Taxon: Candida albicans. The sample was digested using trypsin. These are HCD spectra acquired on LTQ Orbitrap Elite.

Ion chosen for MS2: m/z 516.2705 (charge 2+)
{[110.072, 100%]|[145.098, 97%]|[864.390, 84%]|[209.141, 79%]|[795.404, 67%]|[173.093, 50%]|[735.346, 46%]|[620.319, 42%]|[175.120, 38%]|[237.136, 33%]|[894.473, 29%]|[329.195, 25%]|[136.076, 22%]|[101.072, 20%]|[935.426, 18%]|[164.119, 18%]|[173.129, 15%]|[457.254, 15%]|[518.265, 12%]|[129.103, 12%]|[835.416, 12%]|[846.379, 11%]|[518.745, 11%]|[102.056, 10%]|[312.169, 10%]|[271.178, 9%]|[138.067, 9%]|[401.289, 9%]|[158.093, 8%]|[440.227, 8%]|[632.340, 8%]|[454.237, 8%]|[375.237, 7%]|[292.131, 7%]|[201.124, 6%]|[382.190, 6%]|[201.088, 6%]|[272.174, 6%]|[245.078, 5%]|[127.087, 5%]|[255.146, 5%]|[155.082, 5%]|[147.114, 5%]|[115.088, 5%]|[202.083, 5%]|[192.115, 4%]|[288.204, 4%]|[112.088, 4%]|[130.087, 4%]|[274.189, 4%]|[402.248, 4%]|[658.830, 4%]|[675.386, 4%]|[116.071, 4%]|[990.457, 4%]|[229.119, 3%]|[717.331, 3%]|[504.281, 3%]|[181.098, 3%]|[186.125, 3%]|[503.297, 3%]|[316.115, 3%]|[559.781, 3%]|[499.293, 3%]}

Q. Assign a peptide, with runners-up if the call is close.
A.
- HVYQESLR (near certain, 99%)

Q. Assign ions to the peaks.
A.
mz,ion
101.07,imm. Q
102.06,imm. E
110.07,imm. H
112.09,imm. R-NH3
136.08,imm. Y
158.09,y1-NH3
175.12,y1
209.14,a2
237.14,b2
271.18,y2-NH3
288.20,y2
375.24,y3
382.19,b3-H2O
504.28,y4
632.34,y5
795.40,y6
894.47,y7